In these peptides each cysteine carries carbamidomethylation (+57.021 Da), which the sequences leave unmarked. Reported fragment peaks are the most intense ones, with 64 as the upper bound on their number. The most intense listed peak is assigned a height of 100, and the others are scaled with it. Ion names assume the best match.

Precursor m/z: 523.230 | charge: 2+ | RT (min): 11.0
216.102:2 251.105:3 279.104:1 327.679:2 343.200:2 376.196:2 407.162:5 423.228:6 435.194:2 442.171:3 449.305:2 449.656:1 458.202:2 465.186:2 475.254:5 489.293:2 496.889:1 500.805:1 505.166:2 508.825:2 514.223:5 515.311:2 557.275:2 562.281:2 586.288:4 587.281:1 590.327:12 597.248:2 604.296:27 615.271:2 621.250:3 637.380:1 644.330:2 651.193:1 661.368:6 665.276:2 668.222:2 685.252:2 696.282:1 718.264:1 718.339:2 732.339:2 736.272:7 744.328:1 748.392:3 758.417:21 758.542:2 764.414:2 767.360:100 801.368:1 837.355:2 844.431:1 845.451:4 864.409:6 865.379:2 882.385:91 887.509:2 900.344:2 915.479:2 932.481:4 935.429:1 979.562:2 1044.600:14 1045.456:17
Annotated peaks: {"y6": 767.360, "y7": 882.385, "y5": 604.296, "parent": 1045.456, "y4": 475.254, "parent-H2O++": 514.223, "y5-H2O": 586.288, "a2": 251.105, "b5": 685.252, "y3-H2O": 343.200, "b5-NH3": 668.222}
Best candidate: YDYENVDK (0.99)
Mods: none; Elemental formula: C46H64N10O18; Monoisotopic mass: 1044.4400 Da; Intensity explained: 61%; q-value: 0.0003
Looks chimeric with: LSSPATLNSR (2+, m/z 523.29): y3 376.196, y5 590.327, y6 661.368, y7 758.417, y8 845.451, y9 932.481

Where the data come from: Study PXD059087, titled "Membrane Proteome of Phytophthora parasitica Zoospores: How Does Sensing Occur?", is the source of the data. Biological source: Phytophthora nicotianae. Experimental condition: material: zoospore flagella membrane fraction; time: zoospore stage; medium: V8 liquid medium, then 2% water agar for 7 days, zoospores released in water; extract: membrane-enriched (Mem-PER), SDS-PAGE gel band in-gel tryptic digest. Cleaved with trypsin. Acquired on timsTOF Pro.